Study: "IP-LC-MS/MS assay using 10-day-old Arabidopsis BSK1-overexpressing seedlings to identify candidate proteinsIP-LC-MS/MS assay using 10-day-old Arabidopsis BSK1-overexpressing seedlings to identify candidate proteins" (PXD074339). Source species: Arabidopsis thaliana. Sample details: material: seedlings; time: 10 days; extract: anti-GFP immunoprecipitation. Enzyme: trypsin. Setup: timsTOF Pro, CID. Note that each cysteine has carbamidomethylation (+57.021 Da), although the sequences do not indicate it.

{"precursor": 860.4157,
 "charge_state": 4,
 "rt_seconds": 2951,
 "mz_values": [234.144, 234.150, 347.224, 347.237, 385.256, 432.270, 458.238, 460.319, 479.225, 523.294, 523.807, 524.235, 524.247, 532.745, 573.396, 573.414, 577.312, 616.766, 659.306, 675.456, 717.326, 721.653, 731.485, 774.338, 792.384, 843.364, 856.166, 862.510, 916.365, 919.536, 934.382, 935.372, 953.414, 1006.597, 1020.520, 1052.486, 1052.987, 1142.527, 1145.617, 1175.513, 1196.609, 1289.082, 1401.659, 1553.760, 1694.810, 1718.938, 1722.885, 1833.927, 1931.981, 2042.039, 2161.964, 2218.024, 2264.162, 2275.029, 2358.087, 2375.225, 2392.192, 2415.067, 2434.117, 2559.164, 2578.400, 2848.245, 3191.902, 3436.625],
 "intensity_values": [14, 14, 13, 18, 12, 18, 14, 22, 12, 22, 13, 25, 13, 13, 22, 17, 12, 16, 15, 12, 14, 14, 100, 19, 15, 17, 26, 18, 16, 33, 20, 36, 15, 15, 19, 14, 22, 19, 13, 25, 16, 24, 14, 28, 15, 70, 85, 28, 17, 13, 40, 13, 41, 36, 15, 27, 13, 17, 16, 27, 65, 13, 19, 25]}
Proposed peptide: KEAENSDCLQGFQVCHSLGGGTGSGMGTLLISK - 90%
Modified residues: only the fixed ones | Formula: C142H232N42O51S3 | Calculated mass: 3437.6014 Da | Matched intensity: 47% | Residues whose order the peaks leave open: K1-S6, F12-Q13, V14-L18, T22-S24, G27-T28, S32-K33
Peak labels: 234.144 is y2, 347.224 is y3, 460.319 is y4, 573.396 is y5, 731.485 is y7, 862.510 is y8, 919.536 is y9, 1931.981 is y20, 2264.162 is y23, 2392.192 is y24, 1196.609 is y24 2+, 659.306 is b6, 774.338 is b7, 934.382 is b8, 524.235 is b9 2+, 1175.513 is b10, 616.766 is b11 2+, 1052.486 is b18 2+, 2218.024 is b20, 2275.029 is b21, 1289.082 is b25 2+, 523.294 is y11-H2O 2+, 2042.039 is y21-H2O, 916.365 is b8-H2O, 2358.087 is b22-H2O, 2415.067 is b23-H2O, 2559.164 is b25-H2O, 2848.245 is b28-H2O, 856.166 is p-NH3 4+, 1052.987 is b18 2+ 13C